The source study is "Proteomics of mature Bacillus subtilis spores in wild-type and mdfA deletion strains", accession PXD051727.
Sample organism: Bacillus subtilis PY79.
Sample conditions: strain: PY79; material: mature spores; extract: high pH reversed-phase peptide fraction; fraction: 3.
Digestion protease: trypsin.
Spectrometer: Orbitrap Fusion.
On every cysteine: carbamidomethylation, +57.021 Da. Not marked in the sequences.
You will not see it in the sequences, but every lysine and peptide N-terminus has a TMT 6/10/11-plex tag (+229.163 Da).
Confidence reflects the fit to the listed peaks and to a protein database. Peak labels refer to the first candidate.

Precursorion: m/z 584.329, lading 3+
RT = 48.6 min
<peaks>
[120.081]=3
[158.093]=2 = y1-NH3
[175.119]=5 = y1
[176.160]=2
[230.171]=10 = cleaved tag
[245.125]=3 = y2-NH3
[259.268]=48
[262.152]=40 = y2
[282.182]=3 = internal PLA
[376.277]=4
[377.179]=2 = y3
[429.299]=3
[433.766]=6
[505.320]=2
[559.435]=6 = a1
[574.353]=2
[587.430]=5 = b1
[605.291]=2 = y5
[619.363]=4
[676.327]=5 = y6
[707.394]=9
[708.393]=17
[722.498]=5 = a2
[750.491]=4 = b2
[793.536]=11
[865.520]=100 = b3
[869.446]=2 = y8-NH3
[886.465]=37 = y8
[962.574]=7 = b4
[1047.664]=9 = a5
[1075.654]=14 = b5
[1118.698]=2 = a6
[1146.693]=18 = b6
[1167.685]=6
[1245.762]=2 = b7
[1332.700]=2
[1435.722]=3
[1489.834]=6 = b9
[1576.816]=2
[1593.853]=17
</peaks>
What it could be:
* KYDPLAVEDSR (confidence 0.99)
Modified residues: only the fixed ones
Theoretical neutral mass: 1749.9667 Da
Intensity explained: 67%
Cleavages seen: 10 of 10
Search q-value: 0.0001
Order taken from the database: none